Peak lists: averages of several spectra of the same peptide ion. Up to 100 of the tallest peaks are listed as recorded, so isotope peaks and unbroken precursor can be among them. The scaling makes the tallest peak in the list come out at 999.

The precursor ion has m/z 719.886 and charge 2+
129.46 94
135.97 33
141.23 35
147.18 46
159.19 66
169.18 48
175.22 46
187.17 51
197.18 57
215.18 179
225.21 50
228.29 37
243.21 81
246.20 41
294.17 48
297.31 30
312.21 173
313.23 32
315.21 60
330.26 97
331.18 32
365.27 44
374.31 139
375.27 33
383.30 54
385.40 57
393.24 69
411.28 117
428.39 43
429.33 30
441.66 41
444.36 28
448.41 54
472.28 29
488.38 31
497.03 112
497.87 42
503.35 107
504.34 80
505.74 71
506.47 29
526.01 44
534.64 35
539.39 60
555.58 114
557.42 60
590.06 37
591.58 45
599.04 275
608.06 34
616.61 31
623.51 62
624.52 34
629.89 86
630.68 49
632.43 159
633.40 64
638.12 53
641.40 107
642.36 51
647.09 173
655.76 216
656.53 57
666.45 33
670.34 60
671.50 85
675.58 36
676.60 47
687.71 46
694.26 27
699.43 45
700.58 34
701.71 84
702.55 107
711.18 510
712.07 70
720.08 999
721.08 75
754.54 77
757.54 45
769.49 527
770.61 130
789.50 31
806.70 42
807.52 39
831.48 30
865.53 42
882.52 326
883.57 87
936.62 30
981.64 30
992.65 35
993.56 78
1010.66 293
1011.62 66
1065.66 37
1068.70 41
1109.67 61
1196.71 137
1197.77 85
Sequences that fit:
#1 ELSVQIHEEARK: confident, 99%
Chemical formula: C61H103N19O21
Theoretical neutral mass: 1437.7576 Da
Stretches of unproven order: A10-R11
Fragment ions: y1 at 147.18 | a2 at 215.18 | b2-18 at 225.21 | b2 at 243.21 | b3-18 at 312.21 | b3 at 330.26 | y3 at 374.31 | y3 isotope at 375.27 | y6^2+ at 385.40 | b4-18 at 411.28 | b4 at 429.33 | y4 at 503.35 | b5-18 at 539.39 | y9^2+ at 555.58 | b5 at 557.42 | y10^2+ at 599.04 | y5 at 632.43 | y5 isotope at 633.40 | b11^2+ at 647.09 | y11^2+ at 655.76 | b6 at 670.34 | prec-18^2+ at 711.18 | y6 at 769.49 | y6 isotope at 770.61 | b7-18 at 789.50 | b7 at 807.52 | y7-17 at 865.53 | y7 at 882.52 | y7 isotope at 883.57 | b8 at 936.62 | y8-18 at 992.65 | y8-17 at 993.56 | y8 at 1010.66 | y8 isotope at 1011.62 | b9 at 1065.66 | y9 at 1109.67 | y10 at 1196.71 | y10 isotope at 1197.77

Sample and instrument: Sample organism: Zea mays. Precursor fragmentation: HCD. Fragment tolerance: 0.5 m/z.